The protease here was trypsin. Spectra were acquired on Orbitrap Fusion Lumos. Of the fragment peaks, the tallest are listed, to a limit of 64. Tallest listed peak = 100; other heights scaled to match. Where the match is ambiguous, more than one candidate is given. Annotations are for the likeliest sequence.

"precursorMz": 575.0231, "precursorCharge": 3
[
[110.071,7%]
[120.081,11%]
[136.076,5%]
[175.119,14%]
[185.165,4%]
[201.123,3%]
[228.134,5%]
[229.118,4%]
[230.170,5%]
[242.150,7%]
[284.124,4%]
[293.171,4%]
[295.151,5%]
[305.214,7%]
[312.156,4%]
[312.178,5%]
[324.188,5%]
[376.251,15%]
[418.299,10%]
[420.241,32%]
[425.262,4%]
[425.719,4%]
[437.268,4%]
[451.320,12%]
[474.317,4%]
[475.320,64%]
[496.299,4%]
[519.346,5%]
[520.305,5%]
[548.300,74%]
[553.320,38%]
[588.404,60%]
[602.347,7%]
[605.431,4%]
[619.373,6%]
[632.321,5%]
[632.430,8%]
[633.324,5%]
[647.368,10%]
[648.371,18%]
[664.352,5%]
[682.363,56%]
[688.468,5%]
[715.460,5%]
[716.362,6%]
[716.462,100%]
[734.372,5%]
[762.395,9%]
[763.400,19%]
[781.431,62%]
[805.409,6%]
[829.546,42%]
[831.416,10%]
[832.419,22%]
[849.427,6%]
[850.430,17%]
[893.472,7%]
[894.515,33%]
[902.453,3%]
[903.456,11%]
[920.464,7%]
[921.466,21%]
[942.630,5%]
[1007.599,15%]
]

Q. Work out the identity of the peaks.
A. 175.119 y1 +R, 312.178 y2 +H, 425.262 y3 +L, 496.299 y4 +A, 553.320 y5 +G, 682.363 y6 +E, 781.431 y7 +V, 894.515 y8 +L, 1007.599 y9 +L, 376.251 b1 +[TMTpro]-A, 475.320 b2 +V, 588.404 b3 +L, 716.462 b4 +Q, 829.546 b5 +L, 942.630 b6 +L, 295.151 y2-NH3, 664.352 y6-H2O, 688.468 a4, 201.123 VE-CO internal, 229.118 VE internal, 242.150 LQ internal, 110.071 imm(H), 305.214 cleaved tag

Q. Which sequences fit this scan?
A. [TMTpro]-AVLQLLVEGALHR 99%

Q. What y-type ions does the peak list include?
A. y1, y2, y3, y4, y5, y6, y7, y8 and y9.

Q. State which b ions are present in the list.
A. b1, b2, b3, b4, b5 and b6.